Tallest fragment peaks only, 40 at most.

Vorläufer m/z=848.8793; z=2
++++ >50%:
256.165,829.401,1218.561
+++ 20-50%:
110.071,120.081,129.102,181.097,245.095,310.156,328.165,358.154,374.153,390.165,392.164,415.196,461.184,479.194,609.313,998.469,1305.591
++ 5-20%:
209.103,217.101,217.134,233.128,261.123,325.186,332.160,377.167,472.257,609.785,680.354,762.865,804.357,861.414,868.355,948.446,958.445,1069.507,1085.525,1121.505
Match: M[Oxidation]PFSPYEPLNFHAM
P(correct): 99%
Formula: C79H109N17O21S2; Calculated mass: 1695.7425 Da; Precursor error: +0.9 ppm; Intensity explained: 76%; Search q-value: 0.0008; Source protein: Clusterin (CLU, P10909); Residues: 230-243; Species: Homo sapiens; Residues the ladder does not order: M1-P2, P8-F11, H12-M14
Fragment ions: 110.071 -> H immonium, 120.081 -> F immonium, 181.097 -> b2-CH4SO+, 209.103 -> internal HA, 217.101 -> a2+, 233.128 -> internal PY-CO, 245.095 -> b2+, 261.123 -> internal PY, 325.186 -> internal PLN, 328.165 -> b3-CH4SO+, 332.160 -> internal PFS, 358.154 -> y3+, 374.153 -> b3-H2O+, 390.165 -> internal PYE, 392.164 -> b3+, 415.196 -> b4-CH4SO+, 461.184 -> b4-H2O+, 472.257 -> internal PLNF, 479.194 -> b4+, 609.313 -> internal PLNFH, 609.785 -> y10++, 680.354 -> internal PLNFHA, 804.357 -> b7-CH4SO+, 829.401 -> y7+, 868.355 -> b7+, 958.445 -> y8+, 1121.505 -> y9+, 1218.561 -> y10+, 1305.591 -> y11+

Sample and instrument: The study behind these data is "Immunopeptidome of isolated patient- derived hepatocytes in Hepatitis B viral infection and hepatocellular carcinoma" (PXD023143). The origin of the sample is Homo sapiens. Sample details: extract: HLA-I bound peptides (immunoprecipitation). Enzyme: none (no digestion step). Instrument used: Orbitrap Fusion Lumos. Fragmentation used: HCD.